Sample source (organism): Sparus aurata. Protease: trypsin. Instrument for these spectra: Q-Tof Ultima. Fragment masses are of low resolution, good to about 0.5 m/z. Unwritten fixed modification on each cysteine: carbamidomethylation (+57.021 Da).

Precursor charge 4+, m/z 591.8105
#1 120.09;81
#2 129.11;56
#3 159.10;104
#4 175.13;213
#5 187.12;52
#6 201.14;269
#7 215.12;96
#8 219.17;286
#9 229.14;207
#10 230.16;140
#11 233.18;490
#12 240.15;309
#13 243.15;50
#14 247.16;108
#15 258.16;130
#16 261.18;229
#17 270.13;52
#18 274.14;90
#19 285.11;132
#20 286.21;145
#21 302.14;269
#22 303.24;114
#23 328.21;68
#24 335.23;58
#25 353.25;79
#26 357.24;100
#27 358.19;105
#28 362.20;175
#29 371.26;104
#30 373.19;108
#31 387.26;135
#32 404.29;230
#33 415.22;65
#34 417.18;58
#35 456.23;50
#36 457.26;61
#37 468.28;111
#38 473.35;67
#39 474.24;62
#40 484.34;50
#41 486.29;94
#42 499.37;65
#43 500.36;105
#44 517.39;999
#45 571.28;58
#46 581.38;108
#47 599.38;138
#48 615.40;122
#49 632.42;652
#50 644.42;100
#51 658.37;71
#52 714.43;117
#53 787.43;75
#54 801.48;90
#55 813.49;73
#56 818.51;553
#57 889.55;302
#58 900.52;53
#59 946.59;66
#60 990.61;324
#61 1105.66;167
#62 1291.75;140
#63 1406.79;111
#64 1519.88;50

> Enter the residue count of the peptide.
The peptide has 19 residues.

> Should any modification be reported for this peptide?
Modifications to report: none.

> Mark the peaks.
y1 +R = 175.13, y2 +K = 303.24, y3 +T = 404.29, y4 +L = 517.39, y5 +D = 632.42, y6 +W = 818.51, y7 +A = 889.55, y8 +T = 990.61, y9 +D = 1105.66, y10 +W = 1291.75, y11 +D = 1406.79, y12 +L = 1519.88, b2 +IF = 261.18, y2-NH3 = 286.21, y3-NH3 = 387.26, y4-H2O = 499.37, y4-NH3 = 500.36, y5-NH3 = 615.40, y6-NH3 = 801.48, b2-H2O = 243.15, b4-H2O = 457.26, a2 = 233.18, immonium F = 120.09, immonium W = 159.10

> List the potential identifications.
* IFVDIEKLDWDTAWDLTKR - very high

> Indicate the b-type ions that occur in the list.
b2.